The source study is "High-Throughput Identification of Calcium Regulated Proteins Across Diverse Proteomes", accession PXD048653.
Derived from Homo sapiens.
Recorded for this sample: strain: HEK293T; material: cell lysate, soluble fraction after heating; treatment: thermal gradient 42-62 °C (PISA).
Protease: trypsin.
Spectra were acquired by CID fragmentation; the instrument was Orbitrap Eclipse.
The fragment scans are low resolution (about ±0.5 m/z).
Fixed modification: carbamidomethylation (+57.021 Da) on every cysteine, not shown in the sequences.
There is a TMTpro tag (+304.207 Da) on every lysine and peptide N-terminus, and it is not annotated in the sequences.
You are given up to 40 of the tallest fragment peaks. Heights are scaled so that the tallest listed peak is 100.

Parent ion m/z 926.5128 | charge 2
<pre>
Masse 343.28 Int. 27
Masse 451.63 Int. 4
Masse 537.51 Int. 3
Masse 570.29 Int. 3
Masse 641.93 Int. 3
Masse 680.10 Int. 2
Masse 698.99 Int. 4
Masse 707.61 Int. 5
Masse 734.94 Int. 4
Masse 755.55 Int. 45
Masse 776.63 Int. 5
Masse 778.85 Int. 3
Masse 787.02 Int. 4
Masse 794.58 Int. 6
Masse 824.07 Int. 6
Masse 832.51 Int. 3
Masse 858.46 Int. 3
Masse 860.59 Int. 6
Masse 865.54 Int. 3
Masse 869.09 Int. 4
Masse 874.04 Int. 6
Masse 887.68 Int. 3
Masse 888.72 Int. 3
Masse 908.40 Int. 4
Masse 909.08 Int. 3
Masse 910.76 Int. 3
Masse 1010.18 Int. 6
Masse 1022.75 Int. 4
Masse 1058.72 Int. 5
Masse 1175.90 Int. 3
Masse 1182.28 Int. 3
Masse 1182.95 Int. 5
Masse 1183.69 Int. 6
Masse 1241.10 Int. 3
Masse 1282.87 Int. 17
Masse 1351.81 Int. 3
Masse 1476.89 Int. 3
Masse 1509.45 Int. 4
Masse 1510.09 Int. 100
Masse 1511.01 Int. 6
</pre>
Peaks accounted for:
343.28 y3+ +PIN
570.29 y5+ +NL
832.51 y7+ +YV
1058.72 y9+ +PE
1476.89 y13+
707.61 b4+
794.58 b5+ +S
1183.69 b8+ +PEY
1282.87 b9+ +V
1510.09 b11+ +NL
776.63 b5-H2O+
1511.01 b11+ M+1
Peptide call: AFLASPEYVNLPIN (prob. 0.99)
Modified residues: only the fixed ones
Theoretical neutral mass: 1851.0103 Da
Matched intensity: 56%
Cleavages seen: 7 of 13
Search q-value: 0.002
From protein: Glutathione S-transferase P (GSTP1, P09211)
Location: 192-205
Organism: Homo sapiens
Observed mass: 1851.011 Da